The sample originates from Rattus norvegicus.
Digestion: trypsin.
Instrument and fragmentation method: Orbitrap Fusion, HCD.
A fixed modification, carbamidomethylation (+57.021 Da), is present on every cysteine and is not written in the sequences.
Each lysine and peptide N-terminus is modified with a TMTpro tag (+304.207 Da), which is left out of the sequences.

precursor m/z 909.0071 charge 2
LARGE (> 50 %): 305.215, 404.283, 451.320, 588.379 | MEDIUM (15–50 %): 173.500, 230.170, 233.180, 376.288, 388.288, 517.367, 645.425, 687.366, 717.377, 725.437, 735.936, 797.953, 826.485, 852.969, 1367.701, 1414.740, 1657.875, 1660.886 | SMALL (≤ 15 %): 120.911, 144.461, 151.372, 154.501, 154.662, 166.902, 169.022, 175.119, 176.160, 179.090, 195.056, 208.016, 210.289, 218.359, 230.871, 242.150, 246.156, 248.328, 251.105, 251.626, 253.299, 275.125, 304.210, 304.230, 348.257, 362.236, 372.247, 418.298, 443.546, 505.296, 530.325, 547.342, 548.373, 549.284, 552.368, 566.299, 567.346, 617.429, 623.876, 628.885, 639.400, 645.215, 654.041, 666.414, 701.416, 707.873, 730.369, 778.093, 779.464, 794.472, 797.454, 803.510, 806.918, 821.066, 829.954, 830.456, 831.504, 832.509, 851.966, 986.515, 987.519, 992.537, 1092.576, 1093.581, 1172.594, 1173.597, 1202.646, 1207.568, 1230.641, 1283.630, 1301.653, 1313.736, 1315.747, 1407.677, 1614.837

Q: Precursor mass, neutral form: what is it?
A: 1816.000 Da; that is (m/z − 1.00728) times 2.

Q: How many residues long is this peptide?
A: The peptide has 9 residues.

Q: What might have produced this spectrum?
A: VIQWCTHHK (very high)

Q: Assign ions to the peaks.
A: tag ion 305.215, a1 376.288, b1 404.283, y1 451.320, b2 517.367, y2 588.379, a3 617.429, b3 645.425, y3 725.437, a4 803.510, y4 826.485, b4 831.504, b4 13C 832.509, y5 986.515, y5 13C 987.519, b6 1092.576, b6 13C 1093.581, y6 1172.594, y7-NH3 1283.630

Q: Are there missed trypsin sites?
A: No missed sites.

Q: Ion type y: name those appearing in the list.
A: y1, y2, y3, y4, y5 and y6.

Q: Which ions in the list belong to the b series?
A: b1, b2, b3, b4 and b6.

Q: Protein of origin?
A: S-phase kinase-associated protein 1 (Skp1, Q6PEC4), residues 58 to 66 (other genes whose proteins hold it: 1).